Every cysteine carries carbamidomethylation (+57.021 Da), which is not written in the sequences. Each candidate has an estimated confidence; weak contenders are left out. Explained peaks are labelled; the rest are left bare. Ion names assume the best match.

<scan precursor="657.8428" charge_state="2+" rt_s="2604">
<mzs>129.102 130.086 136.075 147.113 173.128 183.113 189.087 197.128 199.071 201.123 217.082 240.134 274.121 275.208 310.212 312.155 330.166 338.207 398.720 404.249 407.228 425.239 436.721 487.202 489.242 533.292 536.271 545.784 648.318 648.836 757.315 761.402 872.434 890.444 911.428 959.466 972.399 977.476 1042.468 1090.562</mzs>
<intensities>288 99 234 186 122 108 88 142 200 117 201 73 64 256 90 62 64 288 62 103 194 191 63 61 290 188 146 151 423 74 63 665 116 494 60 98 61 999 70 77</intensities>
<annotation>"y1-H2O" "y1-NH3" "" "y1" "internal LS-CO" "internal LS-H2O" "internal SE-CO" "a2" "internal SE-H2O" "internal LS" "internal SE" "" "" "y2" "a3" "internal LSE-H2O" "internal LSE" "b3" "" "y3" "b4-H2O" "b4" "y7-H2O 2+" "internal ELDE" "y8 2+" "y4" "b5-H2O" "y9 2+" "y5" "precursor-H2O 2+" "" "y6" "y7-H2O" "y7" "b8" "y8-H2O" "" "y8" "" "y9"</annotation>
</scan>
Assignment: [Gln->pyro-Glu]-QLLSELDEEKK
How sure: 99%
Mods: cyclisation to pyroglutamate on the N-terminus; Precursor error: -0.3 ppm; Intensity explained: 91%; Backbone bonds with an ion: 9 of 10; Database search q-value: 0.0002; Organism: Homo sapiens; Residues whose order the peaks leave open: Q1-L2

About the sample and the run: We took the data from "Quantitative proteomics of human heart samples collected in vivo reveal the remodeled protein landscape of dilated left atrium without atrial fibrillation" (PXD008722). Organism of origin: Homo sapiens. The digest was prepared with trypsin. MS/MS on Q Exactive, fragmentation by HCD.